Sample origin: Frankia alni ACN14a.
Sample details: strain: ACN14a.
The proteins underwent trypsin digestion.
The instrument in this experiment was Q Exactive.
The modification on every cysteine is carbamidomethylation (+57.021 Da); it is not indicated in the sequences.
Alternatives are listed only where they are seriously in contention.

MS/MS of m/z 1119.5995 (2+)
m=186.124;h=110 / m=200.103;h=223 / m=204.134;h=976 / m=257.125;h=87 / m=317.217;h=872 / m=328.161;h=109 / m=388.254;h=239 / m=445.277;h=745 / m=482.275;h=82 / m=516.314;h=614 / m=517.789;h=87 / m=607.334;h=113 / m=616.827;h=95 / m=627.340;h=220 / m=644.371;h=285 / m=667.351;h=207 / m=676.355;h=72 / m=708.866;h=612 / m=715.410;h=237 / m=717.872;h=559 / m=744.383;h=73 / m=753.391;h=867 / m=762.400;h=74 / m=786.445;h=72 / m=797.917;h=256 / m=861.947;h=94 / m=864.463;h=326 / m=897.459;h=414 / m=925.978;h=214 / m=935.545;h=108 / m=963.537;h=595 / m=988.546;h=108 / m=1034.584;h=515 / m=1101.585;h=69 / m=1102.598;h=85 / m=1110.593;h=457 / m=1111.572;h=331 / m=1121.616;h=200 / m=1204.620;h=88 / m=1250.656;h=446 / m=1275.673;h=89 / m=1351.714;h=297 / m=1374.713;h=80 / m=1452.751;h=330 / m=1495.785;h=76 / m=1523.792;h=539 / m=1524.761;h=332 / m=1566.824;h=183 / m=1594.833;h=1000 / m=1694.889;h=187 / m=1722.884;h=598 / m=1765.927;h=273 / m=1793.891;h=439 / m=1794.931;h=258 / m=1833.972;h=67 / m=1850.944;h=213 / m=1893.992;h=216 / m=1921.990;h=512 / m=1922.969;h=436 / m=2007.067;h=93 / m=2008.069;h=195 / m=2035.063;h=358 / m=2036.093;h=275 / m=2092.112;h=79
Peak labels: 1594.833 (b16+), 204.134 (y2+), 317.217 (y3+), 753.391 (b15-H2O++), 445.277 (y5+), 516.314 (y6+), 1722.884 (b17+), 963.537 (b9+), 717.872 (b14-H2O++), 1523.792 (b15+), 1034.584 (b10+), 1921.990 (b20+), 1110.593 (prec-H2O++), 1250.656 (b12+), 1793.891 (b18+), 897.459 (b18++), 2035.063 (b21+), 1452.751 (b14+), 864.463 (b8+), 1351.714 (b13+), 644.371 (y7+), 1765.927 (a18+), 797.917 (b16++), 388.254 (y4+), 715.410 (y8+), 200.103 (AQ internal), 627.340 (y7-NH3+), 1893.992 (a20+), 925.978 (b19++), 1850.944 (b19+), 667.351 (b13-H2O++), 1121.616 (b11+), 2008.069 (y21-NH3+), 1694.889 (a17+), 1566.824 (a16+), 607.334 (b5+), 186.124 (y2-H2O+), 328.161 (AQAG internal), 935.545 (a9+), 988.546 (y11+), 616.827 (b12-H2O++), 861.947 (b17++), 2007.067 (y21-H2O+), 1275.673 (y14+), 1204.620 (y13+), 257.125 (QAG internal), 1374.713 (y15+), 2092.112 (b22+), 1495.785 (a15+), 762.400 (b15++), 786.445 (y9+), 676.355 (b13++)
Top hit: RGVFFGSIVASETTAAQAGAIGK
Estimated probability: 0.99
PTMs: none
Formula: C99H160N28O31
Calculated mass: 2237.1804 Da
Mass error: +1.8 ppm
Matched intensity: 86%
Bonds covered: 16 of 22
Source protein: Phosphoenolpyruvate carboxykinase [GTP] (pckG, Q0RCJ7)
Protein positions: 436-458